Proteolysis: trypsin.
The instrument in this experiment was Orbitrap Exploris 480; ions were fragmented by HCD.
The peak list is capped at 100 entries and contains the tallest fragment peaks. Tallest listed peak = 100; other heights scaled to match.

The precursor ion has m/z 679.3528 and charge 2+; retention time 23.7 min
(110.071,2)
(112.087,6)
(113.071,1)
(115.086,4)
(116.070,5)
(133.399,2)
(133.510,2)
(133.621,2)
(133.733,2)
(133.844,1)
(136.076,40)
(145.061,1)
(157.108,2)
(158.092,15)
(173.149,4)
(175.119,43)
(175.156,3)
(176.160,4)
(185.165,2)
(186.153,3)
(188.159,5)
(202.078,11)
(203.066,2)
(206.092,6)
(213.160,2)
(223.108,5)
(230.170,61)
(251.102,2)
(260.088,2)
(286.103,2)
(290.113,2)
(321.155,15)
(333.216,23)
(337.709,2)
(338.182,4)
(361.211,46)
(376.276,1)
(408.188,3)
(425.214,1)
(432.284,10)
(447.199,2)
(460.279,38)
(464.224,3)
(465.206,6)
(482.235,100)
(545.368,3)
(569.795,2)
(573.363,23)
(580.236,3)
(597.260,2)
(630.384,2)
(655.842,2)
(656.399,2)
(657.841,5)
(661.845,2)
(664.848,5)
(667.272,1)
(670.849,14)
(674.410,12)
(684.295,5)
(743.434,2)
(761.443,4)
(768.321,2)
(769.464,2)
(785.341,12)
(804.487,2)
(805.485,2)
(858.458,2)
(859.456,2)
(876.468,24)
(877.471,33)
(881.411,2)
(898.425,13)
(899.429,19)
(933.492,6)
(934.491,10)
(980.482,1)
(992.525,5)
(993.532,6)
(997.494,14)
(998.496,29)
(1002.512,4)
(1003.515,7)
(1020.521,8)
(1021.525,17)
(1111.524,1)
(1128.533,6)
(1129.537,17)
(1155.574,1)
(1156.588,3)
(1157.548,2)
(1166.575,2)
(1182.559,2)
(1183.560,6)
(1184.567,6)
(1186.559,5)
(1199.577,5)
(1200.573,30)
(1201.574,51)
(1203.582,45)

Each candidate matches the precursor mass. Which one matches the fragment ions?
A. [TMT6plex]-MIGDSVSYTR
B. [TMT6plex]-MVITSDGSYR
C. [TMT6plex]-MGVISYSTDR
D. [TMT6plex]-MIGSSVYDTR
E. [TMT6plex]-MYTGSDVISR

B, namely [TMT6plex]-MVITSDGSYR. Matched ions (b and y): 3 for A, 17 for B, 4 for C, 3 for D and 3 for E.

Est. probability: 99%
Identified fragments:
175.119 → y1 +R
338.182 → y2 +Y
425.214 → y3 +S
482.235 → y4 +G
597.260 → y5 +D
684.295 → y6 +S
785.341 → y7 +T
898.425 → y8 +I
997.494 → y9 +V
361.211 → b1 +[TMT6plex]-M
460.279 → b2 +V
573.363 → b3 +I
674.410 → b4 +T
761.443 → b5 +S
876.468 → b6 +D
933.492 → b7 +G
1020.521 → b8 +S
157.108 → y1-H2O
158.092 → y1-NH3
321.155 → y2-NH3
408.188 → y3-NH3
464.224 → y4-H2O
465.206 → y4-NH3
580.236 → y5-NH3
667.272 → y6-NH3
768.321 → y7-NH3
656.399 → b4-H2O
743.434 → b5-H2O
858.458 → b6-H2O
1002.512 → b8-H2O
333.216 → a1
432.284 → a2
545.368 → a3
992.525 → a8
145.061 → internal-GS
185.165 → internal-VI-CO
203.066 → internal-SD
213.160 → internal-VI
223.108 → internal-SY-CO
251.102 → internal-SY
260.088 → internal-SDG
112.087 → immonium R-NH3
136.076 → immonium Y
230.170 → cleaved tag